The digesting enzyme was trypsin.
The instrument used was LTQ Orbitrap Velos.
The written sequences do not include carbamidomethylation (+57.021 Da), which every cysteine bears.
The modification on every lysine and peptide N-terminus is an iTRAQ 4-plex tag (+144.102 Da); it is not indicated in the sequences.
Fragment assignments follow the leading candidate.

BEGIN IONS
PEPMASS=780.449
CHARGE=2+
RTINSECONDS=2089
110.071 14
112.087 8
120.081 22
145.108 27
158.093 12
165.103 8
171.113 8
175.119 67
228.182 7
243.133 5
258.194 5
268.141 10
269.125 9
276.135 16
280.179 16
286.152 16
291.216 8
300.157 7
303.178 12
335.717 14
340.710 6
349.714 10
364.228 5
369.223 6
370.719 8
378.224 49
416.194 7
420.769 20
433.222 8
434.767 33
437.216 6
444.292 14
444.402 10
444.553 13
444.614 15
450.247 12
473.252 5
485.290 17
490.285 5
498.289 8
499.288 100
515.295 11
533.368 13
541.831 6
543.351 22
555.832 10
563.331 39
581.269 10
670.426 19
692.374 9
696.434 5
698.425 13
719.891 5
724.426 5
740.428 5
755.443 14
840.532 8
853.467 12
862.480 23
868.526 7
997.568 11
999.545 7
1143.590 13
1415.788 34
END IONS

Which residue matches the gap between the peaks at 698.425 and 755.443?
That is a gap of 57.018, so it matches glycine (G) (residue mass 57.021).

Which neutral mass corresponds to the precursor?
With 1.00728 as the proton mass, (m/z − 1.00728) × 2 = 1558.883 Da.

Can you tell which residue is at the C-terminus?
R, that is, arginine.

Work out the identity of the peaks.
110.071	immonium H
112.087	immonium R-NH3
120.081	immonium F
145.108	tag ion
158.093	y1-NH3
171.113	GL internal
175.119	y1
243.133	LE internal
276.135	FQ internal
286.152	y2-NH3
300.157	GLE internal
303.178	y2
369.223	b5-H2O(2+)
378.224	b5(2+)
433.222	y3-NH3
434.767	b6(2+)
437.216	HGLE internal
450.247	y3
490.285	b7-H2O(2+)
499.288	b7(2+)
533.368	a3
543.351	b3-H2O
555.832	b8(2+)
563.331	y4
670.426	a4
692.374	y5
698.425	b4
755.443	b5
840.532	a6
862.480	y7
868.526	b6
997.568	b7
999.545	y8
1143.590	y10

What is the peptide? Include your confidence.
KGSHGLEIFQR
Confidence in the match: firm
Other possibilities: none close

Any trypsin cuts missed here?
It contains 1, located after K1.

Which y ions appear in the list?
y1, y2, y3, y4, y5, y7, y8 and y10.